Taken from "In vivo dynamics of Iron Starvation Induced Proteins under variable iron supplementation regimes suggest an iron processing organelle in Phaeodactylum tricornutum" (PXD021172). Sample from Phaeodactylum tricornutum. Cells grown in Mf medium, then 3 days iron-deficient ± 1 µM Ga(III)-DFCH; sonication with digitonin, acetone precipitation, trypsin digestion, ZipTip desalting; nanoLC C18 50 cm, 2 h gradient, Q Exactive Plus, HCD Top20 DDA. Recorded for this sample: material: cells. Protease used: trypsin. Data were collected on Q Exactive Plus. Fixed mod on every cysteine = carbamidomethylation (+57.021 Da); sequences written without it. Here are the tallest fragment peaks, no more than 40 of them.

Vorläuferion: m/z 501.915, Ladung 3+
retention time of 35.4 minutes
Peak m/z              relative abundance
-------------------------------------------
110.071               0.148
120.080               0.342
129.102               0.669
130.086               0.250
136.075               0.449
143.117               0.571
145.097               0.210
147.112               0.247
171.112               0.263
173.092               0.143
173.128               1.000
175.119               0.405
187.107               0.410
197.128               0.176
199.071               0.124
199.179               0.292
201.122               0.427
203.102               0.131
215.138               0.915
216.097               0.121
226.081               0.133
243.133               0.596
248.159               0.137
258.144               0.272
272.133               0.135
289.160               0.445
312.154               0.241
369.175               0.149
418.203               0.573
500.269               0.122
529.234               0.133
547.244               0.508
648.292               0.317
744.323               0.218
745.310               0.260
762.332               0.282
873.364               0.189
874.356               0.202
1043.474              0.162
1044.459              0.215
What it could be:
  LESIGLENTEENR	99%
Elemental formula: C61H102N18O26
Calculated mass: 1502.7213 Da
Matched intensity: 68%
Source protein: fructose-bisphosphate aldolase (PTTT1_LOCUS32960, A0A8J9X6Q1)
Species: Phaeodactylum tricornutum
Neutral mass: 1502.723 Da
Order not fixed by the main ion series: L1-E2, S3-G5, L6-E7
Ion assignments: 143.117 -> int IG-CO | 171.112 -> int IG | 173.128 -> int SI-CO | 175.119 -> y1+ | 201.122 -> int SI | 215.138 -> a2+ | 216.097 -> int NT | 243.133 -> b2+ | 258.144 -> int SIG | 272.133 -> y2-NH3+ | 289.160 -> y2+ | 312.154 -> b3-H2O+ | 418.203 -> y3+ | 500.269 -> b5+ | 529.234 -> y4-H2O+ | 547.244 -> y4+ | 648.292 -> y5+ | 744.323 -> y6-H2O+ | 745.310 -> y6-NH3+ | 762.332 -> y6+ | 873.364 -> y7-H2O+ | 874.356 -> y7-NH3+ | 1043.474 -> y9-H2O+ | 1044.459 -> y9-NH3+